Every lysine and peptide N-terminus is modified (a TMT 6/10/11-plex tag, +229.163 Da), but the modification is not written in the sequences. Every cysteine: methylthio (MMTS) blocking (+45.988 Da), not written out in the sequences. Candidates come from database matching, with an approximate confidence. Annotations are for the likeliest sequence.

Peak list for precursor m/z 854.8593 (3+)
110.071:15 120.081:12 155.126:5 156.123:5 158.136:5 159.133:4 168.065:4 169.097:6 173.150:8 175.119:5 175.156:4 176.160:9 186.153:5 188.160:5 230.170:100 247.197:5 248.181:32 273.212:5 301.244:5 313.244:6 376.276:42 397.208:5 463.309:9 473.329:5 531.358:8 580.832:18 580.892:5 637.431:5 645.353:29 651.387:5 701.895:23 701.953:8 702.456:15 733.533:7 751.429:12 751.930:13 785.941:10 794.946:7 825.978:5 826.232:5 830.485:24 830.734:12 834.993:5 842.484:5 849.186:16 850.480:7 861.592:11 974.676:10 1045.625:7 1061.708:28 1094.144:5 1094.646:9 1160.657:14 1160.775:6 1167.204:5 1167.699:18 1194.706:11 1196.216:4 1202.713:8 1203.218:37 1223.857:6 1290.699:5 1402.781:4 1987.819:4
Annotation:
y1 +K: 376.276
y2 +K: 733.533
y3 +Q: 861.592
y4 +L: 974.676
y5 +S: 1061.708
y5++: 531.358
y6 +V: 1160.775
y6++: 580.892
y7++ +L: 637.431
y8++ +E: 701.953
b5: 1045.625
b6 +D: 1160.657
b6++: 580.832
b7++ +E: 645.353
b8 +L: 1402.781
b8++: 701.895
b9++ +V: 751.429
b10++ +S: 794.946
b13++ +LQK: 1094.144
b10-H2O++: 785.941
b11-H2O++: 842.484
precursor-NH3+++: 849.186
tag ion: 230.170
b9++ M+1: 751.930
b13++ M+1: 1094.646
Likeliest peptide: SKQ[+0.9840]LEDELVSLQKK (0.95)
Modifications: deamidation on Q3 | Monoisotopic mass: 2561.5451 Da | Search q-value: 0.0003 | Residues the ladder does not order: S1-E5

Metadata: The sample was obtained from Mus musculus. Recorded for this sample: strain: C57BL/6J; material: quadriceps muscle; extract: TiO2 phosphopeptide enrichment (acetyl-lysine flow-through); sex: male; mixed groups: young, aged, aged + Corylin, pooled reference. Peptides were generated by digestion with trypsin. Measurements were performed with Orbitrap Fusion Lumos as the instrument.